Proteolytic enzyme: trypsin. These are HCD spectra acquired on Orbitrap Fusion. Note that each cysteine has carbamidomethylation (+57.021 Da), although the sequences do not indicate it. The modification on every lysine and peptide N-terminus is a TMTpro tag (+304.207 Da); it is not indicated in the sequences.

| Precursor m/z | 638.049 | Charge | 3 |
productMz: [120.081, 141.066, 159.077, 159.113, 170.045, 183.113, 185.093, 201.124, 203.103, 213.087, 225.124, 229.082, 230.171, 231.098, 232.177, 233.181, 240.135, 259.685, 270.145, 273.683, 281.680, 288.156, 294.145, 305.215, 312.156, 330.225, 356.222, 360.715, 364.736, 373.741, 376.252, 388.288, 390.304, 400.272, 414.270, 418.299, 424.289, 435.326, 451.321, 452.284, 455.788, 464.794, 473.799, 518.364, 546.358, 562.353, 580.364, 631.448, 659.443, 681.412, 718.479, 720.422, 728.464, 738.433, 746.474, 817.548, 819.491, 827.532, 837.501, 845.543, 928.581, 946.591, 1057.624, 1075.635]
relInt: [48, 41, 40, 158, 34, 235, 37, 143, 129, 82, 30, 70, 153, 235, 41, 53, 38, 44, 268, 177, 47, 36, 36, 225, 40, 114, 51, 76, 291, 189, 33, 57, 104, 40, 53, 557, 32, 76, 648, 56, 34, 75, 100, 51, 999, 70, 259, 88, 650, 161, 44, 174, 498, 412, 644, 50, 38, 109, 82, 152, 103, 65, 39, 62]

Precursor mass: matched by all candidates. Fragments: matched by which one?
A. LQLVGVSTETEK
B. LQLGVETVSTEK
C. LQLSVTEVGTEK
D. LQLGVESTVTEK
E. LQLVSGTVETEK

LQLSVTEVGTEK, listed as C. b and y ions that find a matching peak: 6 for A, 6 for B, 12 for C, 6 for D and 7 for E.

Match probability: 99%
What each peak is:
141.066,int. GT-H2O
159.077,int. GT
183.113,int. LS-H2O
201.124,int. LS
203.103,int. TE-CO
213.087,int. TE-H2O
231.098,int. TE
270.145,int. SVT-H2O
281.680,y2-H2O++
288.156,int. SVT
305.215,cleaved tag
360.715,y4-H2O++
390.304,a1
418.299,b1
451.321,y1
518.364,a2
546.358,b2
562.353,y2-H2O
580.364,y2
631.448,a3
659.443,b3
681.412,y3
718.479,a4
720.422,y4-H2O
728.464,b4-H2O
738.433,y4
746.474,b4
817.548,a5
819.491,y5-H2O
827.532,b5-H2O
837.501,y5
845.543,b5
928.581,b6-H2O
946.591,b6
1057.624,b7-H2O
1075.635,b7